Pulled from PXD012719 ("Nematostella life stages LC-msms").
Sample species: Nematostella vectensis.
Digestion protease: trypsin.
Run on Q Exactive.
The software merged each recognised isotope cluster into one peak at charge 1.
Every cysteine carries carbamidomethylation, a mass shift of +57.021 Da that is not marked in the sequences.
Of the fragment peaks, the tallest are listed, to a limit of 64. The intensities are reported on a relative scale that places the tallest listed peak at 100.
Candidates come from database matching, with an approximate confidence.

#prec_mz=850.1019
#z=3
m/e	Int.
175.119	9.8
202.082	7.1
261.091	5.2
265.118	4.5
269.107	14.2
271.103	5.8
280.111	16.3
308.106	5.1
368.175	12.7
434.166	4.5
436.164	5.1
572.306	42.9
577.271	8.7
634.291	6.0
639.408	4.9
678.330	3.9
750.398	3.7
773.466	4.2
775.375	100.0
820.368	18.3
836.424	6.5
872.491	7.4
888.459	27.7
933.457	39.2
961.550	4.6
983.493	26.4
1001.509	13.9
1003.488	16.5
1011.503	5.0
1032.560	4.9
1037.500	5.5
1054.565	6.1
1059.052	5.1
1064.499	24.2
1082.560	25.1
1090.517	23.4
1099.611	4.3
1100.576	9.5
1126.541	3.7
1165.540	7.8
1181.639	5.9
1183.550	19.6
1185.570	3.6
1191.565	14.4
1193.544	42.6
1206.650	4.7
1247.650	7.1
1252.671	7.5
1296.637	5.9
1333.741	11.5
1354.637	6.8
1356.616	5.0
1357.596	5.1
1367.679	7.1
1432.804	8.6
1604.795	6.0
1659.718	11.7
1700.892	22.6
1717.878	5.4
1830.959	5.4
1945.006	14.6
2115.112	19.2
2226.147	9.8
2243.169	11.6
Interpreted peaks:
750.40  y6
1011.50  y8 +NF
1126.54  y9 +D
1183.55  y10 +G
1296.64  y11 +L
1367.68  y12 +A
836.42  b8
983.49  b9 +F
1082.56  b10 +V
1181.64  b11 +V
1252.67  b12 +A
1165.54  y10-H2O
1054.57  a10
Best candidate: VADTIHAQFVVALGDNFYFHGVK
Certainty: 90%
Modifications: none; Cleavages seen: 9 of 22; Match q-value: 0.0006; Protein match: Tartrate-resistant acid phosphatase type 5 (NEMVEDRAFT_v1g235218, A7SBE6); Position in protein: 56-78; Species: Nematostella vectensis; Neutral mass: 2547.284 Da; Order not shown by the fragments: V1-Q8, N16-F17, Y18-K23